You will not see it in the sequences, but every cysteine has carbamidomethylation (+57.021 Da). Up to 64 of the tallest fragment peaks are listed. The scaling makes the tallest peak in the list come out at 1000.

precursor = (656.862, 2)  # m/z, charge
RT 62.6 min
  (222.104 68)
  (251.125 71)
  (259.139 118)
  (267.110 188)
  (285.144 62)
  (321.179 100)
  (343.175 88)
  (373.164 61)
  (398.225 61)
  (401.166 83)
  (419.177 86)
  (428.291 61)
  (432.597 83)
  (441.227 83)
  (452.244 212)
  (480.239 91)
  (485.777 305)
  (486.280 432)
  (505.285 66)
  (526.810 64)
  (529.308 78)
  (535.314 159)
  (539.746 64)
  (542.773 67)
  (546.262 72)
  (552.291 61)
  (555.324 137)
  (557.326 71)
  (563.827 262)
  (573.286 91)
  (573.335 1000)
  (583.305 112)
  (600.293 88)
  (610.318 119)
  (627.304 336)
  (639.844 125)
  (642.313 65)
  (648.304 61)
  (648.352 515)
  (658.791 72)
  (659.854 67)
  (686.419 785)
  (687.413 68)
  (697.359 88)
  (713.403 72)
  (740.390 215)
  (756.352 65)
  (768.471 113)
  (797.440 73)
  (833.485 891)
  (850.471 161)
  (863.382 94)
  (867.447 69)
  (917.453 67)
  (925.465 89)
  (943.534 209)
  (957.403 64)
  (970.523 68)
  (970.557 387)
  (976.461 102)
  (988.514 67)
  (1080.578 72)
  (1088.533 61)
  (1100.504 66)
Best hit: WGVHFLPSLTR
Posterior probability: 0.99
Mods: none; Elemental formula: C63H93N17O14; Calculated mass: 1311.7088 Da; Cleavages seen: 6 of 10; Measured neutral mass: 1311.709 Da
Peak assignments:
* 573.335 = y5
* 686.419 = y6
* 833.485 = y7
* 970.557 = y8
* 485.777 = y8^2
* 535.314 = y9^2
* 563.827 = y10^2
* 343.175 = b3
* 480.239 = b4
* 627.304 = b5
* 740.390 = b6
* 259.139 = y2-NH3
* 555.324 = y5-H2O
* 452.244 = a4
* 648.352 = parent-NH3^2
* 441.227 = internal GVHF

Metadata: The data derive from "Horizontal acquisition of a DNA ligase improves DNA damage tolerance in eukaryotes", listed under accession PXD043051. The sample was prepared from Adineta vaga. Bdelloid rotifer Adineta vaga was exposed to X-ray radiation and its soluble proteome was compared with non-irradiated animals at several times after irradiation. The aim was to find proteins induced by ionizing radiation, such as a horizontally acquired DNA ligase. Experimental condition: material: whole animal soluble protein extract. Proteins were subjected to digestion with trypsin. Measurements were performed with timsTOF Pro as the instrument.